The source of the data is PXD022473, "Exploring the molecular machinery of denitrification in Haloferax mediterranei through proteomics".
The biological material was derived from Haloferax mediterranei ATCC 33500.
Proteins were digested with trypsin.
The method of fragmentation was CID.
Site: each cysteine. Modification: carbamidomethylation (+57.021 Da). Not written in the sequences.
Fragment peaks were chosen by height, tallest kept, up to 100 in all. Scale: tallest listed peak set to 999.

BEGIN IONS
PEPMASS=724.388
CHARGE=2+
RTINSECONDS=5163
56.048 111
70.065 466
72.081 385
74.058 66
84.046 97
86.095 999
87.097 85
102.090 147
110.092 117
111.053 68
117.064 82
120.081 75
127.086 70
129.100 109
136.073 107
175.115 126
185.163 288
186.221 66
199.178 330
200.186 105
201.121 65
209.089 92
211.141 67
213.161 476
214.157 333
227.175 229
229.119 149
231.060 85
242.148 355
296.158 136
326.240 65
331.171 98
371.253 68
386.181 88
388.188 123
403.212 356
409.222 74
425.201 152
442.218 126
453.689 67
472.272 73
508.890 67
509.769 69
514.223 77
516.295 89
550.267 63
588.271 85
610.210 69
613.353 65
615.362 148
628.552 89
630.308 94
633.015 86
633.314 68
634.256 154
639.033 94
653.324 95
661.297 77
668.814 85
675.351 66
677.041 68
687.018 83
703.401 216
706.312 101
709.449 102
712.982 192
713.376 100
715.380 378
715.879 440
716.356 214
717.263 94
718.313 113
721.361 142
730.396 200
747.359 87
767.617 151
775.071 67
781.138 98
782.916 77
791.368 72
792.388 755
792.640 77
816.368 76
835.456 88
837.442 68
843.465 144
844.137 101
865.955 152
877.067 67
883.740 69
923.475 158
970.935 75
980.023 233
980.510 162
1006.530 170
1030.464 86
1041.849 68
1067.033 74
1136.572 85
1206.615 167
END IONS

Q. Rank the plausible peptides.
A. QIAEYLDVIPMR (confident, 99%)

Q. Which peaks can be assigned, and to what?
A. 86.095 immonium L/I | 70.065 immonium P | 715.879 parent-17^2 | 72.081 immonium V | 715.380 parent-18^2 | 403.212 y3 | 242.148 b2 | 214.157 a2 | 730.396 y6 | 1006.530 y8 | 1206.615 y10 | 425.201 b4-17 | 615.362 y5 | 843.465 y7 | 296.158 b3-17 | 136.073 immonium Y | 516.295 y4 | 386.181 y3-17 | 588.271 b5-17 | 816.368 b7-17

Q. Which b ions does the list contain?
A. b2.

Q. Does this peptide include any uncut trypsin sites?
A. No missed cleavages.